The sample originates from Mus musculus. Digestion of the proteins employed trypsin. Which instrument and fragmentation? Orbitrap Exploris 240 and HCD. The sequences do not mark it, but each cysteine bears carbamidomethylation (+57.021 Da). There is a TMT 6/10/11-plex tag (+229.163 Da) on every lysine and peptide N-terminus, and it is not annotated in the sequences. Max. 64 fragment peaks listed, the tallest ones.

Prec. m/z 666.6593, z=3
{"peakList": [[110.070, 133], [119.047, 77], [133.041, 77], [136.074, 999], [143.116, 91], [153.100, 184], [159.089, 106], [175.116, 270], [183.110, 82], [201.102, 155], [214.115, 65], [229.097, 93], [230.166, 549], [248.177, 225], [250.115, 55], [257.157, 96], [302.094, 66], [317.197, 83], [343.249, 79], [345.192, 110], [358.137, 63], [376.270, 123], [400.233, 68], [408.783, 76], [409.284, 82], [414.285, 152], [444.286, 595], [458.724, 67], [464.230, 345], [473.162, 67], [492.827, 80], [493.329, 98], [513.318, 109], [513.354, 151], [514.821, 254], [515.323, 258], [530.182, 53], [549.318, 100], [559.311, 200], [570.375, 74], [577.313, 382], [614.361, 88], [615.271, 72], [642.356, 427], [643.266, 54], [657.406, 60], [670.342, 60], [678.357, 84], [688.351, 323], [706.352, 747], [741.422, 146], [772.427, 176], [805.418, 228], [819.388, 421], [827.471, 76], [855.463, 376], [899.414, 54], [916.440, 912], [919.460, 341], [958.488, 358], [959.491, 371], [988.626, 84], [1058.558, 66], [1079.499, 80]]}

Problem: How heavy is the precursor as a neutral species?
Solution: Subtract 1.00728 from the m/z and multiply the result by 3: 1996.956 Da.

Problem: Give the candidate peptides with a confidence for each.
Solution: SM(ox)LEVNYPMEN(deam)GIVR
ID confidence: confident, 99%
Not ruled out: none

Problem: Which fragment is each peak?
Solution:
m/z 136.074: Imm-Y
m/z 916.440: y8
m/z 706.352: b4
m/z 444.286: y4
m/z 230.166: cleaved tag
m/z 642.356: b4-CH4SO
m/z 819.388: y7
m/z 577.313: b3
m/z 855.463: b6-CH4SO
m/z 464.230: b2
m/z 919.460: b6
m/z 688.351: y6
m/z 175.116: y1
m/z 805.418: b5
m/z 559.311: y5
m/z 201.102: int PM-CO
m/z 741.422: b5-CH4SO
m/z 513.318: b3-CH4SO
m/z 549.318: a3
m/z 257.157: y2-NH3
m/z 229.097: int PM
m/z 678.357: a4
m/z 317.197: b1
m/z 1079.499: y9
m/z 400.233: b2-CH4SO
m/z 473.162: int PMEN(deam)
m/z 458.724: y8++
m/z 302.094: int EN(deam)G
m/z 214.115: int VN
m/z 358.137: int PME
m/z 670.342: y6-H2O
m/z 643.266: int PMEN(deam)GI
m/z 899.414: y8-NH3
m/z 530.182: int PMEN(deam)G

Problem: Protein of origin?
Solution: Actin-related protein 2 (Actr2, P61161), residues 66 to 80; the same sequence is also encoded elsewhere (other genes: 1).

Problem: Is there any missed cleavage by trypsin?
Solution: There are none.

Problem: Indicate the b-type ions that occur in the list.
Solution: b1, b2, b3, b4, b5 and b6.

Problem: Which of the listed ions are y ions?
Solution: y1, y4, y5, y6, y7, y8 and y9.